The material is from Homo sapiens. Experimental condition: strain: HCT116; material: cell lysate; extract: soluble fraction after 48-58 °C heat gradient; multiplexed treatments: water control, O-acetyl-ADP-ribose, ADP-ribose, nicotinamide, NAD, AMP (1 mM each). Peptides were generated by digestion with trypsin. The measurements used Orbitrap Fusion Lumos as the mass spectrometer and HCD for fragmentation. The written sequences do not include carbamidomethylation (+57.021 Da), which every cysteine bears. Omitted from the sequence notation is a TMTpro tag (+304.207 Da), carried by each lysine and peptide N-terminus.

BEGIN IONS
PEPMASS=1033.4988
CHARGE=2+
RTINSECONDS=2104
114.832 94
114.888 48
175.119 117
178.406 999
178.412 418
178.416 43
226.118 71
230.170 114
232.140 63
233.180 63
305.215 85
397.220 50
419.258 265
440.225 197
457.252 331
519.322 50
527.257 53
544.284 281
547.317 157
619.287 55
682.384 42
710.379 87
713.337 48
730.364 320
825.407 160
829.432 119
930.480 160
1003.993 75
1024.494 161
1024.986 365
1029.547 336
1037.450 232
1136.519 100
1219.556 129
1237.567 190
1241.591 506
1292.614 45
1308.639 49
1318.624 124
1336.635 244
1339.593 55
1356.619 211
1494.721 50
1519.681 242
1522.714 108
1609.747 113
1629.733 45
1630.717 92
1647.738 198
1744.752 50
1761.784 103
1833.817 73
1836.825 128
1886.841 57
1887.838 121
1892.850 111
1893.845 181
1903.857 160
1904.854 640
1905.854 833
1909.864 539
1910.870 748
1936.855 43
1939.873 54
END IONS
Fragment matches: 175.119 = y1 | 232.140 = y2 | 457.252 = y4 | 544.284 = y5 | 730.364 = y6 | 829.432 = y7 | 930.480 = y8 | 1029.547 = y9 | 1241.591 = y11 | 1356.619 = y12 | 1519.681 = y13 | 1647.738 = y14 | 419.258 = b1 | 547.317 = b2 | 710.379 = b3 | 825.407 = b4 | 1037.450 = b6 | 1136.519 = b7 | 1237.567 = b8 | 1336.635 = b9 | 1522.714 = b10 | 1609.747 = b11 | 440.225 = y4-NH3 | 527.257 = y5-NH3 | 713.337 = y6-NH3 | 1339.593 = y12-NH3 | 1629.733 = y14-H2O | 1630.717 = y14-NH3 | 1219.556 = b8-H2O | 1318.624 = b9-H2O | 519.322 = a2 | 682.384 = a3 | 1308.639 = a9 | 1494.721 = a10 | 1024.494 = p-H2O++ | 1024.986 = p-NH3++ | 226.118 = int. PQ | 305.215 = cleaved tag
Candidate sequences: {"NQYDN(-nh3)DVTVWSPQGR": "75%", "another sequence or form": "25%"}
Measured neutral mass: 2064.983 Da